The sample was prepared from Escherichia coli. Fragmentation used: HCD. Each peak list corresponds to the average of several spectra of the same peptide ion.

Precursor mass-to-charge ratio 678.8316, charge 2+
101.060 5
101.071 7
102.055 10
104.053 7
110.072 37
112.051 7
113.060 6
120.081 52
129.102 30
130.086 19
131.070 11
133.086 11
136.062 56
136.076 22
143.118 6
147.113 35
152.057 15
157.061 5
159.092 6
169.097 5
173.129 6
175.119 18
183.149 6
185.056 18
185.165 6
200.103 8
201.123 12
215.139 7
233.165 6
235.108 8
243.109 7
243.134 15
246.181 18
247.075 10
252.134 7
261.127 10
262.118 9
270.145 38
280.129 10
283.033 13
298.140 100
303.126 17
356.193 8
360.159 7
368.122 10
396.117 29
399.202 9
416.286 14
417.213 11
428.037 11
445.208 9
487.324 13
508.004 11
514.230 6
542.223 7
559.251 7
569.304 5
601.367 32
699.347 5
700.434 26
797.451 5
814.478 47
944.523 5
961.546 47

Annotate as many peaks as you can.
y1 +K 147.113; y2 +V 246.181; y4 +GI 416.286; y5 +A 487.324; y6 +N 601.367; y7 +V 700.434; y8 +N 814.478; y9 +F 961.546; b2 +S(ph)D 283.033; b3 +L 396.117; y1-H2O 129.102; y1-NH3 130.086; y8-NH3 797.451; y9-NH3 944.523; b2-H3PO4 185.056; b3-H3PO4 298.140; b4-H3PO4 445.208; b5-H3PO4 559.251; a3 368.122; NAG internal 243.109; FN internal 262.118; NAGI internal 356.193; NVNA internal 399.202; immonium F 120.081

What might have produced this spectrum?
S(ph)DLFNVNAGIVK, probability 99%